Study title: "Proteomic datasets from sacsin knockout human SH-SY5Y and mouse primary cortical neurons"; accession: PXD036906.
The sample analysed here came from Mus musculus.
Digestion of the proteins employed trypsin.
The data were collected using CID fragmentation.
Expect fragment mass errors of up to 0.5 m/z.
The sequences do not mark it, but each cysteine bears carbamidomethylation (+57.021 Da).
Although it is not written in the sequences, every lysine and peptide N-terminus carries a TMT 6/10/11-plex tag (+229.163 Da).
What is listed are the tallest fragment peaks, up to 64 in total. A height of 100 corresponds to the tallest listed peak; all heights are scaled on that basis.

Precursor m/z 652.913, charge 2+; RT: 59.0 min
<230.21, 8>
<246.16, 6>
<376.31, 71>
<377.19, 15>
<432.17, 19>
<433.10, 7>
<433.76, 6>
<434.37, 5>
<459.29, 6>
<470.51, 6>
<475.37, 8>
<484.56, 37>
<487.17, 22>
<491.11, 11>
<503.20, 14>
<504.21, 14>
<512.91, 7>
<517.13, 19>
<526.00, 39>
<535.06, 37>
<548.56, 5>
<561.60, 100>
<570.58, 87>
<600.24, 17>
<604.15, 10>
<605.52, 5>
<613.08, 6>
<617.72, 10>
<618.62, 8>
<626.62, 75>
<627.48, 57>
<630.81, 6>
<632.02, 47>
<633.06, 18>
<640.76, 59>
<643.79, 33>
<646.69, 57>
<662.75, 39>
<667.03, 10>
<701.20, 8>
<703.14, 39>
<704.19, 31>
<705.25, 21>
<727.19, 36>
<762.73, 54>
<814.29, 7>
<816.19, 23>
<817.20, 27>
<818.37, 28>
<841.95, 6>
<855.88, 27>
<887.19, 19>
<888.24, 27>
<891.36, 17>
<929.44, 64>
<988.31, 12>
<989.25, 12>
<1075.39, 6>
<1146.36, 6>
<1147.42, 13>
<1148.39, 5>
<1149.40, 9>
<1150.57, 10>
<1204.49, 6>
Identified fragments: {"376.31": "y1", "929.44": "b7", "643.79": "precursor-H2O^2", "818.37": "y5", "487.17": "b3", "600.24": "b4", "377.19": "y1 13C", "491.11": "y2", "604.15": "y3", "701.20": "b5", "814.29": "b6", "459.29": "a3"}
Interpretation: SGILTLDK (0.95)
Formula: C53[13C]8H107N11[15N]2O17
Monoisotopic mass: 1303.8117 Da
From protein: Protein strawberry notch homolog 1 (Sbno1, Q689Z5)
Organism: Mus musculus